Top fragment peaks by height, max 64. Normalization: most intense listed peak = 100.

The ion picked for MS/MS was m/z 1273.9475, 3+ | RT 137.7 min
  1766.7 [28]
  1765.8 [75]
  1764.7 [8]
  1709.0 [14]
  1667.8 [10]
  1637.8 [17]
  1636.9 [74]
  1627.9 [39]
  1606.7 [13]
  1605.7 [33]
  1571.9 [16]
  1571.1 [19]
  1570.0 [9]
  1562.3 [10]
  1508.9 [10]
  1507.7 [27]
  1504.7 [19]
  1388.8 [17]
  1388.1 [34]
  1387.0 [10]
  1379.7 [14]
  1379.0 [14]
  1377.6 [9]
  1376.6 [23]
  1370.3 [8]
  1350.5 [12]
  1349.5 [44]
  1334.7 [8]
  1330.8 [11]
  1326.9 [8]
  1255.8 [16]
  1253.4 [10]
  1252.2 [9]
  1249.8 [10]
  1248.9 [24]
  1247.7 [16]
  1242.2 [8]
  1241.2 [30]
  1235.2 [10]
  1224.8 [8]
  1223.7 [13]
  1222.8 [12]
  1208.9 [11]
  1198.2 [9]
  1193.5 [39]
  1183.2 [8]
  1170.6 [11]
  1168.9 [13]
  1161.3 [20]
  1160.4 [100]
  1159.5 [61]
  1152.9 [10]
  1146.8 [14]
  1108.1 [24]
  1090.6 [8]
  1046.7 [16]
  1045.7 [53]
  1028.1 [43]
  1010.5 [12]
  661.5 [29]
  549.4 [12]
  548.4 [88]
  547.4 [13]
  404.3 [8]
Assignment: [TMTpro]-VPDDEEEEEQTC[Carbamidomethyl]PSTFSEEMTPTSVIPK[TMTpro]
Assignment confidence: very likely
Chemical formula: C150[13C]14H257N33[15N]4O62S2; Precursor error: +8.4 ppm; Matched intensity: 50%; Source protein: Phosphatase and actin regulator 4 (PHACTR4, Q8IZ21); Residues: 474-501; Organism: Homo sapiens
Ion assignments: 404.3 = b1 | 548.4 = y2 | 549.4 = y2 isotope | 661.5 = y3 | 1028.1 = y16^2 | 1045.7 = y7 | 1046.7 = y7 isotope | 1090.6 = a7 or b16-H2O^2 | 1108.1 = y17^2 | 1146.8 = y8 | 1222.8 = y19^2 | 1247.7 = b8 | 1376.6 = b9 | 1377.6 = b9 isotope | 1388.1 = b21^2 | 1388.8 = y10-H2O | 1504.7 = b10 | 1605.7 = b11 | 1606.7 = b11 isotope | 1627.9 = b26-H2O^2 | 1636.9 = b26^2 | 1709.0 = y27^2 | 1765.8 = b12 | 1766.7 = b12 isotope

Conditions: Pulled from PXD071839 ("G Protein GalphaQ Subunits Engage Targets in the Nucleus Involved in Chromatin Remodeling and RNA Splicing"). organism=Homo sapiens. The sample: strain: HEK293A; material: cells; extract: streptavidin pulldown of biotinylated proteins; multiplexed conditions: Galphaq(Q209L)-TurboID, Galphaq(wild type)-TurboID, TurboID-CaaX control. The sample was digested using trypsin. Fragmentation by CID; spectra measured on Orbitrap Fusion. Fragment m/z values are accurate only to about 0.5.